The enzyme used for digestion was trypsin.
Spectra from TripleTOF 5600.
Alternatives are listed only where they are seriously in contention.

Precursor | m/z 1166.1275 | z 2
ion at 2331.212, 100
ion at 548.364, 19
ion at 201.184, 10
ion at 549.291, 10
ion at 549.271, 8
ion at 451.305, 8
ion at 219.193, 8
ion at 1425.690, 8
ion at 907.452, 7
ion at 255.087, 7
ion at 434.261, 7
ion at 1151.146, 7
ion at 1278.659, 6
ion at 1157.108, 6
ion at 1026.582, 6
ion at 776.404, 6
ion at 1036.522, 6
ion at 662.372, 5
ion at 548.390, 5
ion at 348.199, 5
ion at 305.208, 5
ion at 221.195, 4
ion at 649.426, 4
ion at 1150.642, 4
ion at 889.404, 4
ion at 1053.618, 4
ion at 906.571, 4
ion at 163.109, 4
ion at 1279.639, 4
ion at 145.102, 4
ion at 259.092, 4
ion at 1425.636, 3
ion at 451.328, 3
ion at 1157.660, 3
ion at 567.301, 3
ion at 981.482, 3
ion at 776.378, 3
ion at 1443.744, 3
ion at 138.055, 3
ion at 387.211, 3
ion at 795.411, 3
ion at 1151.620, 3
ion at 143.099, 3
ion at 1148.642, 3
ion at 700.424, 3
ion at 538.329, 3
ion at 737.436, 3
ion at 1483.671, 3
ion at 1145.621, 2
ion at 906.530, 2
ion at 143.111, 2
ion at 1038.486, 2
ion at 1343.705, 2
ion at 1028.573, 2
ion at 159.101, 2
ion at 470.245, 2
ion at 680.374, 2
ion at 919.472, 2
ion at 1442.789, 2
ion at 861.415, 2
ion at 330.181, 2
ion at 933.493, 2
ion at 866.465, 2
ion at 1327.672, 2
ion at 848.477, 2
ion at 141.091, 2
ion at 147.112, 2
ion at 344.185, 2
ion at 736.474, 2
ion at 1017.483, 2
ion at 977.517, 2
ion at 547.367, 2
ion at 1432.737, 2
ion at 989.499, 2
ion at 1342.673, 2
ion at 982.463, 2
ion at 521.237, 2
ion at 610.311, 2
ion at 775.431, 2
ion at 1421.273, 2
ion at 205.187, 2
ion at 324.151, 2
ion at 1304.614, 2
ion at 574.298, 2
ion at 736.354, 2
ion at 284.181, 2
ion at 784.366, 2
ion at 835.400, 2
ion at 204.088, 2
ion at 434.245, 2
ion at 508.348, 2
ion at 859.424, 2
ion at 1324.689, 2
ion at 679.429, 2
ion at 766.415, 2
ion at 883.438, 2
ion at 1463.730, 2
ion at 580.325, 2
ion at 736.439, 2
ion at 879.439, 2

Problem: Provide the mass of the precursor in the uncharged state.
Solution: Subtract 1.00728 from the m/z and multiply the result by 2: 2330.240 Da.

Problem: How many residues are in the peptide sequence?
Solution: Peptide length = 15 residues.

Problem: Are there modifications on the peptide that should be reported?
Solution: Yes: an iTRAQ 8-plex tag on the N-terminus and an iTRAQ 8-plex tag on K15.

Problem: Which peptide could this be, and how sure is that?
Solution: (itraq8)-EDLNMEEIFGLSTPK(itraq8)
Est. probability: 0.99

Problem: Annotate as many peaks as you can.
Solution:
y2 548.364
b2 549.291
b9 1425.690
b5 907.452
b1 434.261
prec-H2O²⁺ 1157.108
b4 776.404
b3 662.372
y3 649.426
y7 1053.618
y6 906.571
y4 736.439